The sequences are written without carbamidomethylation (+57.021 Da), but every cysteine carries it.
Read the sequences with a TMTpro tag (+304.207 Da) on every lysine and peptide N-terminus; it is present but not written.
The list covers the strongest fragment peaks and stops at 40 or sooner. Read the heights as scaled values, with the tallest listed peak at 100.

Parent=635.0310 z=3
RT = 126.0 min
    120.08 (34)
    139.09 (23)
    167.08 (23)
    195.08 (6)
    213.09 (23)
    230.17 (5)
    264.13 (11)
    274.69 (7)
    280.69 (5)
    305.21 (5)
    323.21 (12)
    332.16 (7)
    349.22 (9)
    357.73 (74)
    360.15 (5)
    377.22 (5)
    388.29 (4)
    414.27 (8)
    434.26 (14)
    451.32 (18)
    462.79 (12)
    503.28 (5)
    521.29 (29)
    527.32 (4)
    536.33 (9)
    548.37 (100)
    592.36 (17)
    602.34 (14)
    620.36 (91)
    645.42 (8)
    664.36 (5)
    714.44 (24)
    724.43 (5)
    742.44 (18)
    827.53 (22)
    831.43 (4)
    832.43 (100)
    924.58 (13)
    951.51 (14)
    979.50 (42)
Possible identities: {"ESVPDFPLS[Dehydrated]PPK": 0.90}
Molecular formula: C77[13C]14H141N15[15N]4O24 | Theoretical neutral mass: 1902.0748 Da | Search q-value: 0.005 | Stretches of unproven order: P4-D5
Peak annotations: 451.32 y1; 548.37 y2; 274.69 y2(2+); 645.42 y3; 323.21 y3(2+); 714.44 y4; 357.73 y4(2+); 827.53 y5; 414.27 y5(2+); 924.58 y6; 462.79 y6(2+); 536.33 y7(2+); 434.26 b1; 521.29 b2; 620.36 b3; 832.43 b5; 979.50 b6; 527.32 y7-18(2+); 503.28 b2-18; 602.34 b3-18; 592.36 a3; 951.51 a6; 139.09 internal-S[Dehydrated]P-28; 167.08 internal-S[Dehydrated]P; 213.09 internal-PD; 264.13 internal-S[Dehydrated]PP; 360.15 internal-PDF; 377.22 internal-PLS[Dehydrated]P; 120.08 imm. F; 305.21 intact tag

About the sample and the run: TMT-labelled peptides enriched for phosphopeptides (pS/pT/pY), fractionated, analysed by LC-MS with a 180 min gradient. Sample details: fraction: 1. Digestion: trypsin. Fragmentation used: HCD.